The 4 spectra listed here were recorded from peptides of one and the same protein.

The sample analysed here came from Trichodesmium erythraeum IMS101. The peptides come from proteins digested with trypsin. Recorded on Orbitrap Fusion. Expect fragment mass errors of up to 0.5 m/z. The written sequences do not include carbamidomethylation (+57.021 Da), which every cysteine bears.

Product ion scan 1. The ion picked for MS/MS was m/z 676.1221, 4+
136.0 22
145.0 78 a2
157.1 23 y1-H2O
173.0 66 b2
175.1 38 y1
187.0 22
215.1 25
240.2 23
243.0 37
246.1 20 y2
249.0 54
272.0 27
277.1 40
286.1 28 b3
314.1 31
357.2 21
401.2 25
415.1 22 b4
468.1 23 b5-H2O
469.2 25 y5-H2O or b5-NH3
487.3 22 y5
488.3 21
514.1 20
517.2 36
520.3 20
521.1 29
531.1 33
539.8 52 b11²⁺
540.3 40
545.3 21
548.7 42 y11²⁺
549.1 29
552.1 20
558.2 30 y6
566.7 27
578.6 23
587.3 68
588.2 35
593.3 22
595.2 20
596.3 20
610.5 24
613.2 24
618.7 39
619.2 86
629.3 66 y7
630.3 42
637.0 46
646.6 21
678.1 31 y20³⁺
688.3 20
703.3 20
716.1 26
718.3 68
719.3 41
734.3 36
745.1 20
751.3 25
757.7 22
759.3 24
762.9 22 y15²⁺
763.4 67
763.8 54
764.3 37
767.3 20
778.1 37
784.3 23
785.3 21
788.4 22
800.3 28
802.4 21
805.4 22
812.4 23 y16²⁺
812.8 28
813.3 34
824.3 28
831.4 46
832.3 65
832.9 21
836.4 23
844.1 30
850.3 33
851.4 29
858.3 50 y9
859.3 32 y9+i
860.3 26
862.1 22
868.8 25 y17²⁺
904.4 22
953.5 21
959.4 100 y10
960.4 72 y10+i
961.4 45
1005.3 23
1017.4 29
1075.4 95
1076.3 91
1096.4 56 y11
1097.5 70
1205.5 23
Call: TAIEAALTGHLVLTTLHTNDAAGAIAR - 0.99

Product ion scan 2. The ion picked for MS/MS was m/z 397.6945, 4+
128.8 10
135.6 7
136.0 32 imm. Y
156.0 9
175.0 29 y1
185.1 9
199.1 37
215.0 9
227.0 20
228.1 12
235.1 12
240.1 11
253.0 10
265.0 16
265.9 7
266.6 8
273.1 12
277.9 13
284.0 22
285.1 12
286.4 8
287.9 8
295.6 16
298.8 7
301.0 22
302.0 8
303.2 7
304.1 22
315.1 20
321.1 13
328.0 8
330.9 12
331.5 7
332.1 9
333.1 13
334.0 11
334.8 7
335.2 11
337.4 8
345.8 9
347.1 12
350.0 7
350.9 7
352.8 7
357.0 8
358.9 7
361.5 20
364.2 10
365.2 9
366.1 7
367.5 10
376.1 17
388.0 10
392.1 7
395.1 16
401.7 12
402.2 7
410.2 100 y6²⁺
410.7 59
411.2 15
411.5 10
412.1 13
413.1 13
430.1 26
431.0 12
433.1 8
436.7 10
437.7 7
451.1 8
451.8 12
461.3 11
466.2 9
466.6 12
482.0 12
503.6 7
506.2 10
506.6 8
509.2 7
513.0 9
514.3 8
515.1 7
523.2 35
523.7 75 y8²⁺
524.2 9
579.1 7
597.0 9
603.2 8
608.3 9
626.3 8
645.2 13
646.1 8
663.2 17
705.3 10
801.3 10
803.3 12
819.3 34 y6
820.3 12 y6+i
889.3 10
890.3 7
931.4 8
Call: IEYHPEPDEFRR - 0.99

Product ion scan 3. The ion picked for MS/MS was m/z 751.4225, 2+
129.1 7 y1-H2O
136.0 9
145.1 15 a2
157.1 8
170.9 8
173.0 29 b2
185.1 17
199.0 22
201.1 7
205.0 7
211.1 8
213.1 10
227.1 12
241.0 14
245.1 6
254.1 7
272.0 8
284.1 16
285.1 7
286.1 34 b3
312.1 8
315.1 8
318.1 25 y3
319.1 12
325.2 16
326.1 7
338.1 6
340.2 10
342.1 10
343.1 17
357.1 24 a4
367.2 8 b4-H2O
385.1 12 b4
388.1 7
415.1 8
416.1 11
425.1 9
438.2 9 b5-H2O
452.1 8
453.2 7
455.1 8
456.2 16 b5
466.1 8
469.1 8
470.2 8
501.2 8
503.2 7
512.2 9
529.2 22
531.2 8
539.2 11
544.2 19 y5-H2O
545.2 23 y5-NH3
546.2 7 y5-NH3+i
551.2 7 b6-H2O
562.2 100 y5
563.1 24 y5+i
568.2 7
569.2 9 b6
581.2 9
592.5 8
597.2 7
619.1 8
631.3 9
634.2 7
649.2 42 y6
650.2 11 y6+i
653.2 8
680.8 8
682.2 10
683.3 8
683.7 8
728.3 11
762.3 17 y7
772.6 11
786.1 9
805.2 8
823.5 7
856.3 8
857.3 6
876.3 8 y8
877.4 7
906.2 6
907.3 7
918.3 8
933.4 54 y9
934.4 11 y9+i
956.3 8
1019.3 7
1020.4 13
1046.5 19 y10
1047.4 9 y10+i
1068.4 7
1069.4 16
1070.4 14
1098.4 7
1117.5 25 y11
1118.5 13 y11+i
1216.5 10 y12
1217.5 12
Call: TAIVALGNLSPFGNK - 0.99

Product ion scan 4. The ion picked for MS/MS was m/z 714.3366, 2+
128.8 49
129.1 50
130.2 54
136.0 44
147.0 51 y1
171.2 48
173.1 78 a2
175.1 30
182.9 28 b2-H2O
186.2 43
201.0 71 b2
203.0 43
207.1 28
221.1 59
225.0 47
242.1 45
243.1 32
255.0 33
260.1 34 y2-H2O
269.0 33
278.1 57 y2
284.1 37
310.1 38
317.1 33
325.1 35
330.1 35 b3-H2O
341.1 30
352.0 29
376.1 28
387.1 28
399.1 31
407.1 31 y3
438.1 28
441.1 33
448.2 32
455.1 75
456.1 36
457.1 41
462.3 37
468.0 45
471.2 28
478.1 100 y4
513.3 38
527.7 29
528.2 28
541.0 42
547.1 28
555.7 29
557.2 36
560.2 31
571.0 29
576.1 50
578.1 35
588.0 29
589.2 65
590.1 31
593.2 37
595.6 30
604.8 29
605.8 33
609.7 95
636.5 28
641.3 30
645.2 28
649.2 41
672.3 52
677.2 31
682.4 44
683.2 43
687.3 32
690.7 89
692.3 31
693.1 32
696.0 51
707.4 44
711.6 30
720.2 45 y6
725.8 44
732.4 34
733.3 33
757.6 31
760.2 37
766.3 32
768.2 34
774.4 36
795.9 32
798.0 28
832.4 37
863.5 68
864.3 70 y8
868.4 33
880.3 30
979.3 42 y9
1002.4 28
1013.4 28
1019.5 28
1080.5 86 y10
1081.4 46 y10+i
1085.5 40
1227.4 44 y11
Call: VTFTDSGLEAEMK - 0.99

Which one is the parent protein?
Type II secretion system protein E (Tery_1748, Q114R6).

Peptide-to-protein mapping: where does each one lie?
TAIVALGNLSPFGNK (11-25), TAIEAALTGHLVLTTLHTNDAAGAIAR (505-531), IEYHPEPDEFRR (564-575), VTFTDSGLEAEMK (679-691).

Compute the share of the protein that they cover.
A total of 67 of 723 residues (9%).